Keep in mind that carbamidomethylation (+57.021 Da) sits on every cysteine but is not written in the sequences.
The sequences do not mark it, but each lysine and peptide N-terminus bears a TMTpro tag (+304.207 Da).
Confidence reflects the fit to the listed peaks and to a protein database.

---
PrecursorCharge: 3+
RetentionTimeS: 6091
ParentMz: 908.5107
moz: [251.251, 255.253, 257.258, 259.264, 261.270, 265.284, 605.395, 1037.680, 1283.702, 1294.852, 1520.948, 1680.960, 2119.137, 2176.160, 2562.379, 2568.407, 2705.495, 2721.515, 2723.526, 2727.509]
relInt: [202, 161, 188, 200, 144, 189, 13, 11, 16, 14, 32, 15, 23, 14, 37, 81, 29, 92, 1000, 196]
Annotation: 605.395 = y3 +GPK, 1680.960 = y10, 2119.137 = b14, 2176.160 = b15 +G, 2723.526 = precursor
Proposed sequence: GPELNVECPEGSLKGPK
Match confidence: 0.90
Lower-ranked matches: none in contention
Calculated mass: 2722.5145 Da
Precursor mass error: -1.6 ppm
Backbone bonds with an ion: 3 of 16
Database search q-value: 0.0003
Observed mass: 2722.510 Da
Cleavage: one end was not made by the enzyme

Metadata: Organism of origin: Cricetulus griseus. Sample details: run type: fraction series; strain: CHO-K1 GS; material: cells; extract: tryptic peptides, high pH reversed-phase fraction; fraction: fraction 3. Cleavage enzyme: trypsin. Acquisition was done on timsTOF Pro.